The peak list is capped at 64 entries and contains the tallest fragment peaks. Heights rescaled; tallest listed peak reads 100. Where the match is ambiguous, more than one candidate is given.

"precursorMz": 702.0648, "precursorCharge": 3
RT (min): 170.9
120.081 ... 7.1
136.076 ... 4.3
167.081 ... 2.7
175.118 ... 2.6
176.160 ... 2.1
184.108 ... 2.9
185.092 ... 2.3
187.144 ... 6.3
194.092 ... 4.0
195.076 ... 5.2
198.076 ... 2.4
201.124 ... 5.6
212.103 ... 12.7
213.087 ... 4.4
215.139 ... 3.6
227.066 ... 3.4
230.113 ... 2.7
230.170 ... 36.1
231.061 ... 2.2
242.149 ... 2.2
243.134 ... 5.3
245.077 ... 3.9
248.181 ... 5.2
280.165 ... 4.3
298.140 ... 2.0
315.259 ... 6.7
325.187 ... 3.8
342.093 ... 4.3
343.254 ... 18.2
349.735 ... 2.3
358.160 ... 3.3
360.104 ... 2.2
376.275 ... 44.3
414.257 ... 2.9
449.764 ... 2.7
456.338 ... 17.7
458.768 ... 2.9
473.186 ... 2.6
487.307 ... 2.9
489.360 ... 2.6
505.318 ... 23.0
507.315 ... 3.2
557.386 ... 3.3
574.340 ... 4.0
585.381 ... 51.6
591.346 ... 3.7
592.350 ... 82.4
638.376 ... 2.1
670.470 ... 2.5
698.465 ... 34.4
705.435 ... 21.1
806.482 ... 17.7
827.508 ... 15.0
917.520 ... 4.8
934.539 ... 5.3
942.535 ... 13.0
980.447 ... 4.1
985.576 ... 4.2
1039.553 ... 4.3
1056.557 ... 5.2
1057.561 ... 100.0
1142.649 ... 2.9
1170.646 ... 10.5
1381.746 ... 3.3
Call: (tmt)-ILELEDDIQTISEK(tmt) (almost certain, 99%)
Elemental formula: C87[13C]8H160N18[15N]2O32 | Calculated mass: 2103.1717 Da | Error: +0.4 ppm | Source protein: Calcium-binding and coiled-coil domain-containing protein 1 (CALCOCO1, Q9P1Z2) | Location: 230-243 | Protein's organism: Homo sapiens | Precursor neutral mass: 2103.173 Da
Assignments: y1 = 376.275, y2 = 505.318, y3 = 592.350, y4 = 705.435, y5 = 806.482, y6 = 934.539, b1 = 343.254, b2 = 456.338, b3 = 585.381, b4 = 698.465, b5 = 827.508, b6 = 942.535, b7 = 1057.561, b8 = 1170.646, y2-18 = 487.307, y3-18 = 574.340, y6-17 = 917.520, y6-18^2+ = 458.768, b7-18 = 1039.553, b10-18 = 1381.746, a1 = 315.259, a3 = 557.386, a4 = 670.470, a8 = 1142.649, int(TI-28) = 187.144, int(IS) = 201.124, int(QT-18) = 212.103, int(TI) = 215.139, int(ED-18) = 227.066, int(QT) = 230.113, int(DD) = 231.061, int(IQ) = 242.149, int(LE) = 243.134, int(ED) = 245.077, int(EDD-18) = 342.093, int(LED) = 358.160, int(EDD) = 360.104, int(LEDD) = 473.186, intact tag = 230.170

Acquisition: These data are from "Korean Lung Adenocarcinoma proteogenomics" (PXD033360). The origin of the sample is Homo sapiens. Sample details: material: lung tissue; clinical group: never-smoker lung adenocarcinoma without EGFR or ALK alteration; extract: tryptic peptides, high-pH reversed-phase fraction, global proteome; fraction: 6. Protease: trypsin. Spectra from Q Exactive, fragmentation method HCD.